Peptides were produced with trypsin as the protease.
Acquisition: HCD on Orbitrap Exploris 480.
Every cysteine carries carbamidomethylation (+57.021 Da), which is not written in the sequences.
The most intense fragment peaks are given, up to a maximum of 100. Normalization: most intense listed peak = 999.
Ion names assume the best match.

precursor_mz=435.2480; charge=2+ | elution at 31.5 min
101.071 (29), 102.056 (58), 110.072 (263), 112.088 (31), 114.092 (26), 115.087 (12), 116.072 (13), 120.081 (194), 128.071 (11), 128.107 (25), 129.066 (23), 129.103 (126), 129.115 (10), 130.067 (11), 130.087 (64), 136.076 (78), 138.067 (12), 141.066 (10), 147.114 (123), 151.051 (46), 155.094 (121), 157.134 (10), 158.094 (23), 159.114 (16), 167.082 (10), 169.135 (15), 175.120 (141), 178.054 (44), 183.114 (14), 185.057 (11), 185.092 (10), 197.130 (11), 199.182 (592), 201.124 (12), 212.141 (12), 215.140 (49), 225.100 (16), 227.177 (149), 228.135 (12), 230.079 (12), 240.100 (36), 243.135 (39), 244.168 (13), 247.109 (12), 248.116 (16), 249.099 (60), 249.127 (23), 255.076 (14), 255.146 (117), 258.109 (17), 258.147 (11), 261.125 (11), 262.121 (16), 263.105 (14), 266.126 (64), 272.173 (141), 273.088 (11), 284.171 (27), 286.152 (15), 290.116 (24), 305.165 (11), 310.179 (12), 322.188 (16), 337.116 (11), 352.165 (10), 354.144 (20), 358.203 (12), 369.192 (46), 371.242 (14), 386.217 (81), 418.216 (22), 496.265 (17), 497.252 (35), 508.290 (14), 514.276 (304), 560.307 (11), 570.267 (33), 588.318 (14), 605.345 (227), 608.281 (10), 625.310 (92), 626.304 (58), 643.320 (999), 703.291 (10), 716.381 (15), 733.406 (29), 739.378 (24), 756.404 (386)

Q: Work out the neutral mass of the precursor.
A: Computed: 868.481 Da. Method: (m/z − 1.00728) × 2.

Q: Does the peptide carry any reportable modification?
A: None.

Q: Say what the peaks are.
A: 175.12 [y1 +R]; 272.17 [y2 +P]; 386.22 [y3 +N]; 514.28 [y4 +Q]; 643.32 [y5 +E]; 756.40 [y6 +L]; 227.18 [b2 +LL]; 158.09 [y1-NH3]; 255.15 [y2-NH3]; 369.19 [y3-NH3]; 496.27 [y4-H2O]; 497.25 [y4-NH3]; 249.13 [y4-NH3++]; 625.31 [y5-H2O]; 739.38 [y6-NH3]; 199.18 [a2]; 215.14 [int(LE-CO)]; 240.10 [int(EQ-H2O)]; 243.14 [int(LE)]; 258.11 [int(EQ)]; 101.07 [Imm-Q]; 102.06 [Imm-E]; 112.09 [Imm-R-NH3]; 129.12 [Imm-R]

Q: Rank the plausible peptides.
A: LLEQNPR, 99%